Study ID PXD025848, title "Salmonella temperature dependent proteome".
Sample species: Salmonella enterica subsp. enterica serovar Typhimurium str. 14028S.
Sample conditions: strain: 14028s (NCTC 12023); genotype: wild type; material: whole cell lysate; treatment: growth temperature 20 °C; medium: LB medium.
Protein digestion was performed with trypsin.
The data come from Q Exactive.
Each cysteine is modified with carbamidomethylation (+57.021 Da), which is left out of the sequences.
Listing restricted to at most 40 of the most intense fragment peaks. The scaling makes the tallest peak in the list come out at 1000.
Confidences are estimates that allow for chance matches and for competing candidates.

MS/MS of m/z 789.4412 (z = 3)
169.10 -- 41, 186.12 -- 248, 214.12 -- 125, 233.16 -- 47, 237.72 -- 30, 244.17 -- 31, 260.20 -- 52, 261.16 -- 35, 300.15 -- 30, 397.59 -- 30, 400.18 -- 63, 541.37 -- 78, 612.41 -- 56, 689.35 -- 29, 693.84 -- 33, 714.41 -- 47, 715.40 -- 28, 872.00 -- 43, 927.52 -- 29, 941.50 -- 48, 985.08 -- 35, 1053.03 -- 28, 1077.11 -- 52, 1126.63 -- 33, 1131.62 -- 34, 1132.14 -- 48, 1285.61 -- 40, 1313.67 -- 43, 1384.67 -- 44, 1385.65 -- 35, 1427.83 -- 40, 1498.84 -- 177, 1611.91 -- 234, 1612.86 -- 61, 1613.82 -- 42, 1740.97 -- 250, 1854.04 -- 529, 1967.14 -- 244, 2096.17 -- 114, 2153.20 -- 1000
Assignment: NVGEILELAGCDRLTIAPALLK
Estimated confidence: 0.99
Formula: C104H180N28O32S; Share of listed intensity explained: 82%; Residues the ladder does not order: G10-I16, P18-L20, L21-K22
Annotated peaks:
169.10  int(AP)
186.12  a2
214.12  b2
260.20  y2
300.15  int(GEI)
400.18  b4
541.37  y5
612.41  y6
714.41  y13²⁺
927.52  y17²⁺
1077.11  y20²⁺
1126.63  y21²⁺
1427.83  y13
1498.84  y14
1611.91  y15
1740.97  y16
1854.04  y17
1967.14  y18
2096.17  y19
2153.20  y20